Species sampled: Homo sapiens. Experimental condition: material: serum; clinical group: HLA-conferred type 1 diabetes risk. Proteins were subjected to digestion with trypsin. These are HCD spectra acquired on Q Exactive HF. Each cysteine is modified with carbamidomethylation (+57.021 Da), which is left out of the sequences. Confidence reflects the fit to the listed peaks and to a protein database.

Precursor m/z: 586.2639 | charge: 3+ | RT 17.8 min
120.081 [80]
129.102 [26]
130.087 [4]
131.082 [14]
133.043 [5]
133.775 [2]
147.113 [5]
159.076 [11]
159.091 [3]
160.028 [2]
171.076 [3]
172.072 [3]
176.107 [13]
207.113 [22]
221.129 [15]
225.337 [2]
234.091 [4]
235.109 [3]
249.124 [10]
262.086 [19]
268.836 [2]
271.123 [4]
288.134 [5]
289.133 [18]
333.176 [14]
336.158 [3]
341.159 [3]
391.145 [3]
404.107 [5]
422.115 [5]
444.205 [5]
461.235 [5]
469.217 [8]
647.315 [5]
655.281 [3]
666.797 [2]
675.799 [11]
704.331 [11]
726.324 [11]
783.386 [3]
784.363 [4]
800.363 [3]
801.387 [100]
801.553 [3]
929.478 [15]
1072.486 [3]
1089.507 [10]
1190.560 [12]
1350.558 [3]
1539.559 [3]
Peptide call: ASFTCTCKPGWQGEK
Assignment confidence: 99%
Mods: only the fixed ones | Calculated mass: 1755.7709 Da | Mass error: -0.6 ppm | Explained intensity: 91% | Backbone bonds with an ion: 12 of 14
Peak assignments: y7 (801.387); Imm-F (120.081); y1-H2O (129.102); int SF-CO (207.113); int TC (262.086); int CK (289.133); int FT-CO (221.129); y8 (929.478); a2 (131.082); y3 (333.176); y10 (1190.560); y6 (704.331); b2 (159.076); y12²⁺ (726.324); y11²⁺ (675.799); y9 (1089.507); int FT (249.124); int PGWQ (469.217); y1 (147.113); y5 (647.315); int CTC (422.115); b3-H2O (288.134); y4 (461.235); y4-NH3 (444.205); int CTC-H2O (404.107); Imm-C(cam) (133.043); y7-NH3 (784.363); int TC-CO (234.091); y1-NH3 (130.087); Imm-W (159.091); int SFT (336.158); int SF (235.109); int PGWQGE (655.281); y9-NH3 (1072.486); int PGW (341.159); y11-H2O²⁺ (666.797)